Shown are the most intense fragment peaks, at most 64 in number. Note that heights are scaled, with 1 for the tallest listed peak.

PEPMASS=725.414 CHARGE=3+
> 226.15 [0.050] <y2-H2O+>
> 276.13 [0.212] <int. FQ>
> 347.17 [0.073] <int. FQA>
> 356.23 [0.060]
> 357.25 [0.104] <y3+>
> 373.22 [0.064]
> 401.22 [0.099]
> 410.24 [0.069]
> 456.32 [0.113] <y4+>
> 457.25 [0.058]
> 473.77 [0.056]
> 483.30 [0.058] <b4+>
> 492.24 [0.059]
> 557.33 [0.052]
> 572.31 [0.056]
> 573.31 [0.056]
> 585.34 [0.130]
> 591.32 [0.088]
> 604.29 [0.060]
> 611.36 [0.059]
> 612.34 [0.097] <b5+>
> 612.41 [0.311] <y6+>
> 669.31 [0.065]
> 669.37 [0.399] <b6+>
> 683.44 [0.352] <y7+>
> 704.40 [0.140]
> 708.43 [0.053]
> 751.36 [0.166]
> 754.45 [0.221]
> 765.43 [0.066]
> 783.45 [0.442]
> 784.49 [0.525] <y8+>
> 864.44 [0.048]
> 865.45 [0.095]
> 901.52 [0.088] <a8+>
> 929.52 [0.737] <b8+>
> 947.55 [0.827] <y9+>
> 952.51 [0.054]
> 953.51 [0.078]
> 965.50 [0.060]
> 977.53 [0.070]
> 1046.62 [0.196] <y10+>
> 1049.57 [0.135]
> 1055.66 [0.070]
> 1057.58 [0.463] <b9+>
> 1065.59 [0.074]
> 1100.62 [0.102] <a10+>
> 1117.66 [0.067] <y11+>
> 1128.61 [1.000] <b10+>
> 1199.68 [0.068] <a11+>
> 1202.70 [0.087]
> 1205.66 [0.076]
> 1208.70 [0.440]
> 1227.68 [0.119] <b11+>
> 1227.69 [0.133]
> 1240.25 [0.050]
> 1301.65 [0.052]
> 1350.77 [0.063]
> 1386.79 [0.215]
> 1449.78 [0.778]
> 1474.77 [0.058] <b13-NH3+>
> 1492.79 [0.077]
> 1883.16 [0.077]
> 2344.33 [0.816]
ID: RVNLEGIFQAVYTAGVVLPK
How sure: 99%
Modified residues: none
Theoretical neutral mass: 2173.2259 Da
Share of listed intensity explained: 52%
Bonds covered: 12 of 19
Protein: Glycylpeptide N-tetradecanoyltransferase 2 (Nmt2, O70311)

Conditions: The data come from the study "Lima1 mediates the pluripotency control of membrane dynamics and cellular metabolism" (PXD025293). The sample under study is from Mus musculus. The sample: treatment: proximity-dependent biotinylation of Lima1 interactors; extract: anti-biotin antibody enrichment of biotinylated peptides. Cleaved with trypsin. Measurements were performed with timsTOF Pro as the instrument. Multiply charged fragments may be listed at their singly charged m/z, since the data were charge-deconvoluted.